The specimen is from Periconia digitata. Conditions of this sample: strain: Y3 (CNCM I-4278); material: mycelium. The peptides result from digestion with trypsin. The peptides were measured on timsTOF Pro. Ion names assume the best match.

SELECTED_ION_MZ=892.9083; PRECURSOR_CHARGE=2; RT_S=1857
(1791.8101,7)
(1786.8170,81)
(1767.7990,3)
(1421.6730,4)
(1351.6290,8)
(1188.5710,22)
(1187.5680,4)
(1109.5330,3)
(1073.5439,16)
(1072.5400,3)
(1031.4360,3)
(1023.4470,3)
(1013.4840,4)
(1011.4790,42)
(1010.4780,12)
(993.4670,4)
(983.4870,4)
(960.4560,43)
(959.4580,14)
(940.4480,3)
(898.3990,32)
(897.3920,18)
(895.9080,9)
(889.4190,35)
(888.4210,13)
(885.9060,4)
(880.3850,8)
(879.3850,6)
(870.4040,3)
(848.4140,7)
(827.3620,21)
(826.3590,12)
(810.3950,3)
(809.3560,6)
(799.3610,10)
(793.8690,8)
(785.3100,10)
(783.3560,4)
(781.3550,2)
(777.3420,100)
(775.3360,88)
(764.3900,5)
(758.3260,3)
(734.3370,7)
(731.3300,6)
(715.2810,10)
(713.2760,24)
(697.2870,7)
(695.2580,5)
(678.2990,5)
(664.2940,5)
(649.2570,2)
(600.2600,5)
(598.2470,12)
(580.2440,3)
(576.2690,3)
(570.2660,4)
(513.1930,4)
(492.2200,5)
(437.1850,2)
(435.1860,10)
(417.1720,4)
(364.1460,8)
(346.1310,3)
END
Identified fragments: 364.1460 = b3, 417.1720 = b4-H2O, 435.1860 = b4, 492.2200 = y5, 513.1930 = int(YAYD), 580.2440 = b5-H2O, 598.2470 = b5, 695.2580 = b6-H2O, 713.2760 = b6, 775.3360 = y8, 826.3590 = b7, 870.4040 = y9-H2O, 879.3850 = b8-H2O, 888.4210 = y9, 897.3920 = b8, 959.4580 = y10, 1010.4780 = b9, 1072.5400 = y11, 1187.5680 = y12, 1421.6730 = y14
Top hit: EAYAYDIALPGEGC(cam)AGK (almost certain)
Chemical formula: C78H117N19O27S
Precursor error: -3.7 ppm
Matched intensity: 30%
Bonds covered: 8 of 16
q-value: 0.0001
Protein match: Putative peptidase domain-containing protein (PDIGIT_LOCUS2863, A0A9W4U5V0)
Protein positions: 236-252
Protein's organism: Periconia digitata
Precursor neutral mass: 1783.802 Da
Peptide ends: one end was not made by the enzyme
Order taken from the database: E1-Y3, P10-E12, G13-K17